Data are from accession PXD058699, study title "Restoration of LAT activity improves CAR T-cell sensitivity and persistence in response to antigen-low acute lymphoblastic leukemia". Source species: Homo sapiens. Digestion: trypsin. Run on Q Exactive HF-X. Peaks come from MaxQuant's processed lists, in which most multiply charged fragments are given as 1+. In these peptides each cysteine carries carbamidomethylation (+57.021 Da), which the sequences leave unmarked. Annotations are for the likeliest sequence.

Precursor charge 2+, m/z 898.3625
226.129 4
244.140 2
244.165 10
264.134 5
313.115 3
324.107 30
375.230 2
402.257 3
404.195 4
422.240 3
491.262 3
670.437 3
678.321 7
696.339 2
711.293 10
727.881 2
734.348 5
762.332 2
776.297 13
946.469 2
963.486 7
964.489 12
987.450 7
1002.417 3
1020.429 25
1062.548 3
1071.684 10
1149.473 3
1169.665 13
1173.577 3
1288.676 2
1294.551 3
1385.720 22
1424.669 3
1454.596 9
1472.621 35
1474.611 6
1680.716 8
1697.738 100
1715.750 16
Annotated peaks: y12+ at 1472.621, b2+ at 324.107, y8+ at 1020.429, b6+ at 776.297, y5+ at 711.293, y2+ at 244.165, b12-H3PO4+ at 1454.596, b6-H3PO4+ at 678.321, b9-H3PO4+ at 987.450, b2-H3PO4+ at 226.129, y3+ at 404.195, y9+ at 1149.473, b11-H3PO4+ at 1294.551, y8-H2O+ at 1002.417
Candidates, best first:
1. RS(+79.97)PPEEPPDFCCPK: 0.90
PTMs: phosphorylation on S2
Chemical formula: C73H111N20O27PS2
Precursor mass error: -0.1 ppm
Explained intensity: 40%
Cleavages seen: 6 of 13
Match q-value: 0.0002
From protein: NF-kappa-B essential modulator (IKBKG, Q9Y6K9)
Residues: 386-399
Species: Homo sapiens
Residues whose order the peaks leave open: R1-S2, P3-E5, P7-D9, F10-C11, P13-K14